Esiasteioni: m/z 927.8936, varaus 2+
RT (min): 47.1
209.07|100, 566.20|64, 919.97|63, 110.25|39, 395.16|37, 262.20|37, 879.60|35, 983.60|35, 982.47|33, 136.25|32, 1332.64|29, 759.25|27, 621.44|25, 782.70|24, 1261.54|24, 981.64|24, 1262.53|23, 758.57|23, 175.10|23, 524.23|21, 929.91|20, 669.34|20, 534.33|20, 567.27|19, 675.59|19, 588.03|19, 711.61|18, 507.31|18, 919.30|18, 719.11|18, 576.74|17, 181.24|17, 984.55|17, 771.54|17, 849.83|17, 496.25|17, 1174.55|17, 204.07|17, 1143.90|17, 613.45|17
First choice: HAADEAYDTAEDIYDR (prob. 99%)
Modified residues: none; Elemental formula: C78H111N21O32; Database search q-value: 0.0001; Protein: CsbD family protein (KEC54_14145, A0A1P8QU50); Protein positions: 57-72; Protein's organism: Methylorubrum extorquens; Measured neutral mass: 1853.773 Da
Peak assignments:
209.07|100 [b2+], 566.20|64 [y4+], 919.97|63 [?], 110.25|39 [?], 395.16|37 [b4+], 262.20|37 [b3-H2O+], 879.60|35 [?], 983.60|35 [?], 982.47|33 [y8+], 136.25|32 [imm. Y], 1332.64|29 [?], 759.25|27 [?], 621.44|25 [?], 782.70|24 [?], 1261.54|24 [a12+], 981.64|24 [?], 1262.53|23 [?], 758.57|23 [?], 175.10|23 [y1+], 524.23|21 [b5+], 929.91|20 [?], 669.34|20 [?], 534.33|20 [?], 567.27|19 [?], 675.59|19 [?], 588.03|19 [?], 711.61|18 [?], 507.31|18 [?], 919.30|18 [?], 719.11|18 [?], 576.74|17 [?], 181.24|17 [a2+], 984.55|17 [?], 771.54|17 [?], 849.83|17 [?], 496.25|17 [a5+], 1174.55|17 [b11+], 204.07|17 [?], 1143.90|17 [?], 613.45|17 [?]

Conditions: Origin (species): Methylorubrum extorquens PA1. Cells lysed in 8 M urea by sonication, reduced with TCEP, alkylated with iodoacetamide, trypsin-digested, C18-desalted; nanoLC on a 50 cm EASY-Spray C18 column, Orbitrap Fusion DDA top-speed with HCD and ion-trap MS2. The protein sample was treated with trypsin for digestion. The instrument in this experiment was Orbitrap Fusion; ions were fragmented by HCD. Fragment tolerance: 0.5 m/z.